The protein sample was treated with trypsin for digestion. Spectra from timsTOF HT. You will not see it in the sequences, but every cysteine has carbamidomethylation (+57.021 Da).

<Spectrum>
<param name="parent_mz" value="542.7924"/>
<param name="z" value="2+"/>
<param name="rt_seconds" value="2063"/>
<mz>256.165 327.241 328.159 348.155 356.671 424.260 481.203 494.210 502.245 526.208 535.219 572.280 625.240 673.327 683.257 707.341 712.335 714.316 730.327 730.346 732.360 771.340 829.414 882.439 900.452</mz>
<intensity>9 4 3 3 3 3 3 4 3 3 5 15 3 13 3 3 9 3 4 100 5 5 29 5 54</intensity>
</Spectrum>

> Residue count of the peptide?
Residue count: 11.

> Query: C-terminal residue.
R (arginine).

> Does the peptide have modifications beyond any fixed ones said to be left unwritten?
Modifications to report: none.

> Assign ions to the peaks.
572.280 y5; 673.327 y6 +T; 730.346 y7 +G; 829.414 y8 +V; 900.452 y9 +A; 256.165 b3 +AIA; 328.159 y6-H2O(2+); 712.335 y7-H2O; 356.671 y7-H2O(2+); 882.439 y9-H2O

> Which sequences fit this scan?
1) AIAVGTGNPER (99%)

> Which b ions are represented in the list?
b3.

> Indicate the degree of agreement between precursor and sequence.
Calc. m/z 542.7909, error +2.7 ppm.

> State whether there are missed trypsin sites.
There are none.

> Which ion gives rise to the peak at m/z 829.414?
m/z 829.414 corresponds to y8, i.e. the last 8 residues (VGTGNPER), charge 1+.